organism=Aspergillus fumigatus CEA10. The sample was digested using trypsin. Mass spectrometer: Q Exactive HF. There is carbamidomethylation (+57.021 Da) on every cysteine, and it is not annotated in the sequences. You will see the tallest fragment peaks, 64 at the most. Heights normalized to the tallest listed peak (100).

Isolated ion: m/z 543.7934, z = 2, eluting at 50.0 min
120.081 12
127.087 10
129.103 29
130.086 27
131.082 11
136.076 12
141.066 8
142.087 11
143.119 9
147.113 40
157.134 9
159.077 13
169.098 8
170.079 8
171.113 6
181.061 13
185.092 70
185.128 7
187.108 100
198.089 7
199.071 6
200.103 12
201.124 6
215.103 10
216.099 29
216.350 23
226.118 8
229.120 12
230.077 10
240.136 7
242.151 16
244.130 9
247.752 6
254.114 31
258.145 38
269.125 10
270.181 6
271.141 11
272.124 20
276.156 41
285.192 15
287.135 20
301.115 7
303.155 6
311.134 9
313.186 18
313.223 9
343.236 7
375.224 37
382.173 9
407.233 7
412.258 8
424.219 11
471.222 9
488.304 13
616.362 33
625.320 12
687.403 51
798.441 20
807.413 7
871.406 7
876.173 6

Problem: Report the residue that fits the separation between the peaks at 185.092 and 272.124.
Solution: The peaks are 87.032 apart, matching serine (S) with residue mass 87.032.

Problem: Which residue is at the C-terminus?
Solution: Residue: lysine (K).

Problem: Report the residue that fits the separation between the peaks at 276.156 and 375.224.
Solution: The residue mass of valine (V) is 99.068, which matches the gap of 99.068.

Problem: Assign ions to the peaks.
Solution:
129.103	y_1-H2O
130.086	y_1-NH3
131.082	AS-CO internal
141.066	AS-H2O internal
143.119	GL-CO internal
147.113	y_1
159.077	AS internal
171.113	GL internal
185.092	b_2
198.089	SQ-H2O internal
200.103	QA internal
201.124	VE-CO internal
216.099	SQ internal
229.120	VE internal
242.151	AGL internal
244.130	a_3
254.114	b_3-H2O
258.145	y_2-H2O
269.125	ASQ-H2O internal
270.181	GLV internal
271.141	QAA internal
272.124	b_3
276.156	y_2
287.135	ASQ internal
313.186	AAGL internal
375.224	y_3
382.173	b_4-H2O
471.222	b_5
488.304	y_4
616.362	y_6
687.403	y_7
798.441	y_8-NH3

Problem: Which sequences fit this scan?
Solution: (+42.01)-AASQAAGLVEK 99%

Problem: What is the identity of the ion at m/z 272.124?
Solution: The ion observed at m/z 272.124 is b_3. It represents the first 3 residues (AAS), charge 1+.

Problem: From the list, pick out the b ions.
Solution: b2, b3 and b5.

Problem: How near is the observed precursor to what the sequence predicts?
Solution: The expected m/z is 543.7931, making the error +0.5 ppm.

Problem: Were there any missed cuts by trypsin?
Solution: None present.